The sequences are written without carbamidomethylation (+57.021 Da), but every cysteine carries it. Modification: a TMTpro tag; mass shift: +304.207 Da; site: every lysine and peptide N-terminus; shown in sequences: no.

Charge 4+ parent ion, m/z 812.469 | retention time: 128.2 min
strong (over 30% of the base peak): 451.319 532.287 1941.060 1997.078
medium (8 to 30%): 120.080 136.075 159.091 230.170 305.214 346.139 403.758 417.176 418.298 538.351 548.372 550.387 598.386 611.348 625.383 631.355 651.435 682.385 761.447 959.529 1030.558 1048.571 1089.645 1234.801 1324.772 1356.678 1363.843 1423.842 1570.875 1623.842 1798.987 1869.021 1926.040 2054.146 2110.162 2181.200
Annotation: 451.319 -> y1 +K, 598.386 -> y2 +F, 1234.801 -> b6, 1363.843 -> b7 +E, 1869.021 -> b11, 1926.040 -> b12 +G, 1997.078 -> b13 +A, 2110.162 -> b14 +L, 2181.200 -> b15 +A, 120.080 -> Imm-F, 305.214 -> cleaved tag
Possible identities:
* AIEALKEFNEDGALAVLQQFK (90%)
Intensity explained: 36% | Cleavages seen: 9 of 20 | Source protein: Heterogeneous nuclear ribonucleoprotein Q (Syncrip, Q7TMK9) | Location: 61-81 | Organism: Mus musculus | Order not fixed by the main ion series: A1-K6, F8-D11, V16-Q19

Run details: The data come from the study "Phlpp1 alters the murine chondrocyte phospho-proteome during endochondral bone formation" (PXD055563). Organism(s): Mus musculus. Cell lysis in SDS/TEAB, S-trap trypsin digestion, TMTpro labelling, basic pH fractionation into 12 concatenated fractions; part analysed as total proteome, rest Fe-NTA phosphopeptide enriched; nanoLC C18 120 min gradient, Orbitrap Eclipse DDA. Sample details: material: chondrocytes; extract: total protein (unenriched); fraction: 01. Proteins were digested with trypsin.